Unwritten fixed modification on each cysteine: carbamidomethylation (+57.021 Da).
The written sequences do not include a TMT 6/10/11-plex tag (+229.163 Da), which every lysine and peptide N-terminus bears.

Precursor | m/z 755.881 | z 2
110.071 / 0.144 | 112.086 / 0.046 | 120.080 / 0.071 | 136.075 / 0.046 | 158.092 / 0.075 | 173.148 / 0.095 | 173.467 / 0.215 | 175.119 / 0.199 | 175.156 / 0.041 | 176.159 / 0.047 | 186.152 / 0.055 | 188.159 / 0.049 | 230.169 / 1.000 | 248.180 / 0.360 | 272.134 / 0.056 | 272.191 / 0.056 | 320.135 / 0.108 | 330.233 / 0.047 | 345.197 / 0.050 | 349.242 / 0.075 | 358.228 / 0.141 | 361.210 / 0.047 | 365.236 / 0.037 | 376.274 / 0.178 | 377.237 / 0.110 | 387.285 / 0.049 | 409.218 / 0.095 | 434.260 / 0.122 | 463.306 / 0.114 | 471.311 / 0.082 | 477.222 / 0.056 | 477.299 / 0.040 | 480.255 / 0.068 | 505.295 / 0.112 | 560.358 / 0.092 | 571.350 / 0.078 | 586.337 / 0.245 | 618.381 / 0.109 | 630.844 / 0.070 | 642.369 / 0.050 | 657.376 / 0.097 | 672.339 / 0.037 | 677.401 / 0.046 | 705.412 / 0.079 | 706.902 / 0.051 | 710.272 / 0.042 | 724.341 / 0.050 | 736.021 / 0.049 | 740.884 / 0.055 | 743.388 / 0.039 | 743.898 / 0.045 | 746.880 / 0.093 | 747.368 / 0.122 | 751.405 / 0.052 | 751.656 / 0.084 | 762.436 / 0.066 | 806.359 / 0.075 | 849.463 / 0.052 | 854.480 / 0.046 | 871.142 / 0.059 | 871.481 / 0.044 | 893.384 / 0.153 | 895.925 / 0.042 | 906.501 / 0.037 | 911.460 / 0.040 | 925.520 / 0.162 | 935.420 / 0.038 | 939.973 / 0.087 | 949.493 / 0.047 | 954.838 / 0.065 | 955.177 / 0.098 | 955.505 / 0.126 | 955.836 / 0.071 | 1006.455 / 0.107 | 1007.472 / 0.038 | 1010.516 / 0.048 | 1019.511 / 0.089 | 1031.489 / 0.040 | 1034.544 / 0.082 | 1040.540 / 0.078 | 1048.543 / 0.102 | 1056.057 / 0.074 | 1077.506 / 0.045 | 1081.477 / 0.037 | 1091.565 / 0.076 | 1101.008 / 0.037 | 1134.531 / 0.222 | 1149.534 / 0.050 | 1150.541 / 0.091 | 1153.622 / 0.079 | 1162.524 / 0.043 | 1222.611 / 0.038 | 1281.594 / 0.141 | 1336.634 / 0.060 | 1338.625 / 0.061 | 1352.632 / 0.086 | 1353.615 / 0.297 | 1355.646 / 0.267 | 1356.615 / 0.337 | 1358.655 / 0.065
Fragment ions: 175.119 y1, 477.222 y5, 806.359 y9, 893.384 y10, 1077.506 y12, 1134.531 y13, 377.237 b1, 434.260 b2, 505.295 b3, 618.381 b4, 705.412 b5, 762.436 b6, 849.463 b7, 1034.544 b9, 1091.565 b10, 1222.611 b11, 1336.634 b13, 158.092 y1-NH3, 272.134 y3-NH3, 349.242 a1, 477.299 a3, 746.880 parent-H2O++, 747.368 parent-NH3++, 112.086 imm. R-NH3, 120.080 imm. F, 230.169 cleaved tag
Proposed sequence: FGALSGSGQGMGGR
Match confidence: very high, 99%
Modified residues: only the fixed ones
Molecular formula: C60[13C]4H104N19[15N]O20S
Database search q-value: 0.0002
Order not fixed by the main ion series: G8-Q9
Probably co-isolated: QLDAVYESK/2 at m/z 755.93, with 376.274 y1, 463.306 y2, 471.311 b2, 586.337 b3, 657.376 b4, 854.480 y5, 925.520 y6, 1040.540 y7, 1048.543 b7, 1153.622 y8

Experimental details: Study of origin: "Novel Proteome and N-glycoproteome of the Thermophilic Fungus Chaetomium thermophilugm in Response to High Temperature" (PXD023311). The sample material stems from Thermochaetoides thermophila. The sample: strain: CGMCC 3.17990; material: mycelium; medium: CCM medium; time: 3 days growth; temperature: 30, 50 and 55 °C mixed in one TMT set; fraction: 14. Digestion was done with trypsin. Which instrument and fragmentation? Q Exactive Plus and HCD.